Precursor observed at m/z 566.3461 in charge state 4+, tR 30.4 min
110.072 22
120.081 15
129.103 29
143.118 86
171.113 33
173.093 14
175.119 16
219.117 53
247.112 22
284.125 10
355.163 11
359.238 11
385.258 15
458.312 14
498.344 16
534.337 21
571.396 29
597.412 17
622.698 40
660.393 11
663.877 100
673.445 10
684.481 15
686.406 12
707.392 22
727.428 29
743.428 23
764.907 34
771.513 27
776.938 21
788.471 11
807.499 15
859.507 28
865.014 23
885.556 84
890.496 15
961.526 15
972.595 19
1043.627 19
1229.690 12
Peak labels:
- y1, 175.119
- y3, 385.258
- y4, 498.344
- y5, 597.412
- y14 2+, 807.499
- y15 2+, 865.014
- y16 3+, 622.698
- y17 3+, 660.393
- b2, 171.113
- b14 2+, 776.938
- a2, 143.118
- H immonium, 110.072
Peptide call: AVLLHDGTLLRPEHLVLPIR, 99%
Modifications: none
Molecular formula: C104H176N30O26
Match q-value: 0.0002
Species: Nitratidesulfovibrio vulgaris
Observed mass: 2261.355 Da
Residues the ladder does not order: A1-V2, G7-H14, P18-I19

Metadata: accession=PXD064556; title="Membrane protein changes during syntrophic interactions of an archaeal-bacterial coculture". Species in the dataset: Nitratidesulfovibrio vulgaris str. Hildenborough and Methanococcus maripaludis S2. Experimental condition: material: whole cells; medium: CCMA medium, anaerobic, 37 °C; time: stationary phase. The proteins underwent trypsin digestion. Fragmentation: HCD; instrument: Orbitrap Exploris 480.